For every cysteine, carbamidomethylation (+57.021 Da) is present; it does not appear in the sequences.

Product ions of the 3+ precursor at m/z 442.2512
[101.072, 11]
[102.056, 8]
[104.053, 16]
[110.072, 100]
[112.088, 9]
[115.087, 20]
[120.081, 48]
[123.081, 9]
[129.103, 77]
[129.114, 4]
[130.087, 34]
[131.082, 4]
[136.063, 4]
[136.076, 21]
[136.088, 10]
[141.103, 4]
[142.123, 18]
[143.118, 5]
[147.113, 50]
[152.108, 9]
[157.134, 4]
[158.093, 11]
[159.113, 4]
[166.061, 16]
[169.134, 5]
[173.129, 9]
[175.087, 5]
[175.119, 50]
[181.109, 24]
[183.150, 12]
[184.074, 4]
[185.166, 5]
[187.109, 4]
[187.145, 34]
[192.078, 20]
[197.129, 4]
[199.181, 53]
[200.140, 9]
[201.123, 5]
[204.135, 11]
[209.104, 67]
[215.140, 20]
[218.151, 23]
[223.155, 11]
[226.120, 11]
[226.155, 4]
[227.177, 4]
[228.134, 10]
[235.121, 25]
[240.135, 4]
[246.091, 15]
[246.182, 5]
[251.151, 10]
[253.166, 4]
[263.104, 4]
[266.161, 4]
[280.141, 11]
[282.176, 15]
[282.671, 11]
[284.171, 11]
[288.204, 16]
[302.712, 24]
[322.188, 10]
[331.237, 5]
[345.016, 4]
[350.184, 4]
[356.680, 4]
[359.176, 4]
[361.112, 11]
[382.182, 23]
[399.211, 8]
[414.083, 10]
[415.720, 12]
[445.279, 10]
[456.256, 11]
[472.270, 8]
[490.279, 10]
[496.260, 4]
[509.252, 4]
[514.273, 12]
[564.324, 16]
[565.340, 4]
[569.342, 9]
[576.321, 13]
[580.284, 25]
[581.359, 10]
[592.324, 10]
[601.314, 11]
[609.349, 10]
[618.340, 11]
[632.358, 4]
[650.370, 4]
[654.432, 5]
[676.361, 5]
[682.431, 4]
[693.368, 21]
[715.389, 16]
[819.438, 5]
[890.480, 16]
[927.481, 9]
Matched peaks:
y1 +K: 147.113
y2 +A: 218.151
y3 +L: 331.237
y4 +N: 445.279
y5 +M: 576.321
y8 +GSV: 819.438
y9 +A: 890.480
y10++ +H: 514.273
b2 +LI: 227.177
b7: 650.370
y1-H2O: 129.103
y1-NH3: 130.087
y2-H2O: 200.140
y2-NH3: 201.123
b7-H2O: 632.358
a2: 199.181
AHA internal: 280.141
IAH internal: 322.188
MNL internal: 359.176
imm M: 104.053
imm H: 110.072
Putative peptide: LIAHAGSVMNLAK
Confidence in the match: firm
Next best: none
Formula: C58H101N17O16S
Precursor mass error: -1.1 ppm
Matched intensity: 33%
Cleavages seen: 10 of 12
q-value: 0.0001
Precursor neutral mass: 1323.732 Da

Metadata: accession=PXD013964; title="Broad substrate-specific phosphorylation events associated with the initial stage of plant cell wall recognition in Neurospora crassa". The sample derives from Neurospora crassa. The sample: strain: FGSC 2489; genotype: wild type; medium: Vogel's salts, pre-grown on 2% sucrose; treatment: glucomannodextrins; dose: 2 mM; time: 2 minute; extract: IMAC phosphopeptide enrichment. Peptides were produced with trypsin as the protease. Spectra were acquired on Q Exactive.